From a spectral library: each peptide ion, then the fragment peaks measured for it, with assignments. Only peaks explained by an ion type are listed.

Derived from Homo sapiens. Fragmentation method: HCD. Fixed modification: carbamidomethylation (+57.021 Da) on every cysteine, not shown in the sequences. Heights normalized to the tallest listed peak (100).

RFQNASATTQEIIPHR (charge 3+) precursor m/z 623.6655
110.0722  12 [imm. H]
158.0935  4 [y(1)-NH3]
175.1200  52 [y(1)]
212.1046  5 [internal-TQ-H2O]
230.1161  9 [internal-TQ]
235.1204  12 [internal-PH]
258.1107  11 [internal-QE]
312.1812  5 [y(2)]
343.6742  11 [b(6)-H2O++]
392.2085  10 [y(3)-NH3]
409.2330  100 [y(3)]
480.2477  9 [b(9)-H2O++]
480.7419  4 [b(9)-NH3++]
505.2834  4 [y(4)-NH3]
522.3207  36 [y(4)]
546.2839  15 [b(4)]
600.2997  4 [b(5)-NH3]
617.3191  22 [b(5)]
635.4018  47 [y(5)]
686.3419  13 [b(6)-H2O]
687.3284  9 [b(6)-NH3]
704.3431  20 [b(6)]
747.3892  23 [a(7)]
764.4458  42 [y(6)]
775.3863  43 [b(7)]
848.4483  11 [a(8)]
858.4305  18 [b(8)-H2O]
875.4863  12 [y(7)-NH3]
876.4400  18 [b(8)]
892.5100  20 [y(7)]
977.4874  11 [b(9)]
993.5673  10 [y(8)]
1234.5885  16 [b(11)]
Probability: 0.99